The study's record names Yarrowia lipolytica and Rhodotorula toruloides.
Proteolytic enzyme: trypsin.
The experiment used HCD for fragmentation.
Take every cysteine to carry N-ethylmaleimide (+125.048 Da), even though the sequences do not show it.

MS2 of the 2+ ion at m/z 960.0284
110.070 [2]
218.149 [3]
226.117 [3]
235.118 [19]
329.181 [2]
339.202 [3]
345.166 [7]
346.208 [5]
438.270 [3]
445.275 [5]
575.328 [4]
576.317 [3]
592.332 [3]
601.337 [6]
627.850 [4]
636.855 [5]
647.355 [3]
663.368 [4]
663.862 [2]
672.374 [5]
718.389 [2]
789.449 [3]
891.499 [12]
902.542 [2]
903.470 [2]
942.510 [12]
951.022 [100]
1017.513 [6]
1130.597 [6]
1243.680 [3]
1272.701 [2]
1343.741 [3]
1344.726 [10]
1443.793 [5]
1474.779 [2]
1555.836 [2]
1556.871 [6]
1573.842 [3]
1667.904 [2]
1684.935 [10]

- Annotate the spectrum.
  immonium H 110.070 | y(2) 218.149 | PQ internal 226.117 | b(2) 235.118 | y(3)-NH3 329.181 | PQL internal 339.202 | b(3)-H2O 345.166 | y(3) 346.208 | PQLV internal 438.270 | y(4) 445.275 | b(5) 575.328 | y(5) 576.317 | b(11)-H2O^2 592.332 | b(11)^2 601.337 | b(12)-H2O^2 627.850 | b(12)^2 636.855 | y(6) 647.355 | b(13)-H2O^2 663.368 | b(13)-NH3^2 663.862 | b(13)^2 672.374 | y(7) 718.389 | y(17)^2 891.499 | b(8) 902.542 | y(9) 903.470 | p-H2O^2 951.022 | y(10) 1017.513 | y(11) 1130.597 | y(12) 1243.680 | b(12) 1272.701 | b(13) 1343.741 | y(13) 1344.726 | y(14) 1443.793 | b(14) 1474.779 | b(15)-H2O 1555.836 | y(15) 1556.871 | b(15) 1573.842 | y(16)-NH3 1667.904 | y(16) 1684.935

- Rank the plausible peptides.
  HPQLVTLLNNAAAMVQAK (very strong, 99%)

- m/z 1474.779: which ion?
  m/z 1474.779 is labelled b(14), which refers to the first 14 residues (HPQLVTLLNNAAAM), charge 1+.

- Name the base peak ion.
  Peak m/z 951.022 -> p-H2O^2: the whole peptide after loss of water.

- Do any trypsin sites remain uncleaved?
  None present.

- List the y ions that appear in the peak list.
  y2, y3, y4, y5, y6, y7, y9, y10, y11, y12, y13, y14, y15, y16 and y17.